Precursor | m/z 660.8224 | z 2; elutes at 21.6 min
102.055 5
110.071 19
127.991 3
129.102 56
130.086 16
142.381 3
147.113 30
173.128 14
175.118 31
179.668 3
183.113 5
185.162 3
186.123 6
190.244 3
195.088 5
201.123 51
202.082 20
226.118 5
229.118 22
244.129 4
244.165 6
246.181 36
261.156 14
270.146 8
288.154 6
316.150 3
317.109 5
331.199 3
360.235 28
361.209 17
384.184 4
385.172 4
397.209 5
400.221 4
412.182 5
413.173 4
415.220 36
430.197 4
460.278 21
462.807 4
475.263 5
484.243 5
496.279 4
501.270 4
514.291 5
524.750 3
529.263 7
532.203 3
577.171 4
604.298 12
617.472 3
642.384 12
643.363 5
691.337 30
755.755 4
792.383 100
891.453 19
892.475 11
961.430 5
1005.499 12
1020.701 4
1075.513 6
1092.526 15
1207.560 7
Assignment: LDSNVTSEDGKR
Estimated confidence: secure
Modifications: none
Explained intensity: 50%
Bonds covered: 10 of 11
Residues the ladder does not order: G10-K11
Fragment assignments: 102.055: immonium E | 175.118: y1 | 186.123: int GK | 201.123: a2 | 202.082: int SN | 229.118: b2 | 288.154: a3 | 316.150: b3 | 317.109: int DSN | 360.235: y3 | 412.182: b4-18 | 413.173: b4-17 | 430.197: b4 | 475.263: y4 | 501.270: a5 | 529.263: b5 | 604.298: y5 | 691.337: y6 | 792.383: y7 | 891.453: y8 | 1005.499: y9 | 1075.513: y10-17 | 1092.526: y10 | 1207.560: y11

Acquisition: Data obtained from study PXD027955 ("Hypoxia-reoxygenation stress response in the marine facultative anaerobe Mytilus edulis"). Source organism: Mytilus edulis. The sample: material: digestive gland mitochondria; extract: phosphoprotein enrichment; treatment: hypoxia-reoxygenation (10 min anoxia, 15 min reoxygenation). The enzyme used for digestion was trypsin. The instrument used was Q Exactive.